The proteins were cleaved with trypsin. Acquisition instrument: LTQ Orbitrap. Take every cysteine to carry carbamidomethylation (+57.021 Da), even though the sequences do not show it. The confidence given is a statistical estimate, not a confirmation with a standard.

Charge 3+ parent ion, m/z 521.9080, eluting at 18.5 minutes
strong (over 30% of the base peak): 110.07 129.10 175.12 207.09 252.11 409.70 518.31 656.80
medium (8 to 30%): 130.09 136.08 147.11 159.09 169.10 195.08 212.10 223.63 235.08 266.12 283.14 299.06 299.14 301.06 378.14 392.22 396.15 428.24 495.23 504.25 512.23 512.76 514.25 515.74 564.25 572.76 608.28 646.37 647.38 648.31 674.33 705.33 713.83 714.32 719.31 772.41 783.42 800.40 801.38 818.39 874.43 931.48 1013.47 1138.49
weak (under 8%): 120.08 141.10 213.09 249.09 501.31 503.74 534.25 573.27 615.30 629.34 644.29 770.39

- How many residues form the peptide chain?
  13 residues long.

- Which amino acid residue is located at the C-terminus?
  R = arginine.

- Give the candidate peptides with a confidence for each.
  HNPANPDWADRDR (confidence 99%)

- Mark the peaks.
  110.07 = imm H; 141.10 = int PA-CO; 159.09 = imm W; 169.10 = int PA; 175.12 = y1; 212.10 = int NP; 213.09 = int PD; 223.63 = y3++; 235.08 = b2-NH3; 252.11 = b2; 283.14 = int NPA; 409.70 = y6++; 428.24 = y3-H2O; 515.74 = y8++; 534.25 = b5; 564.25 = y9-NH3++; 572.76 = y9++; 608.28 = y10++; 656.80 = y11++; 705.33 = y12-NH3++; 713.83 = y12++; 818.39 = y6